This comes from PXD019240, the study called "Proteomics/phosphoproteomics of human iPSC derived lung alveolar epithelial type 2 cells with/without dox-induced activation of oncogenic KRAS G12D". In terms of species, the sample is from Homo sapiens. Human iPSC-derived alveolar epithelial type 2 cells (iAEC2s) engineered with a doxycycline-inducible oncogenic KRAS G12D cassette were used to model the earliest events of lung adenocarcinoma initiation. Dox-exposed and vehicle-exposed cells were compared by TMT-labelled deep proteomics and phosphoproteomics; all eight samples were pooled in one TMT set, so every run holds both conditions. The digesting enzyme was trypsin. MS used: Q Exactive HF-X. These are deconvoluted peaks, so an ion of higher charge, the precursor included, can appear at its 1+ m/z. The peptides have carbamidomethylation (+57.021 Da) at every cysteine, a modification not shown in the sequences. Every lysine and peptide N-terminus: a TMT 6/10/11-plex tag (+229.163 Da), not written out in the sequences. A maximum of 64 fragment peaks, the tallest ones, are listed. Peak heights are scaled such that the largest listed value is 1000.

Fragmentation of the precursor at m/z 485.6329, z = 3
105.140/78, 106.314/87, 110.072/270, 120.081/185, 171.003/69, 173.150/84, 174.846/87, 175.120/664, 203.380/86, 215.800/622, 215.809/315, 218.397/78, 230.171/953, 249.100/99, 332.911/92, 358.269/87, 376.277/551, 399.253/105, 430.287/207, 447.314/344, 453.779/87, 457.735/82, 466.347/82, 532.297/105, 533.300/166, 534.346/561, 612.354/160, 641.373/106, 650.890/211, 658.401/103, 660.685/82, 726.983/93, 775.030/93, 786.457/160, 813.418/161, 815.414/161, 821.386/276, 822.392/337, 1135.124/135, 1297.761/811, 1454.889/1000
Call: SLVEQHKR - 80%; LSVEHKQR - 10%
Different peptides fit this precursor.
Measured neutral mass: 1453.877 Da
What each peak is (first sequence): 110.072 is immonium H, 175.120 is y1, 230.171 is cleaved tag, 399.253 is y4(2+), 430.287 is b2, 658.401 is b4, 786.457 is b5, 1454.889 is parent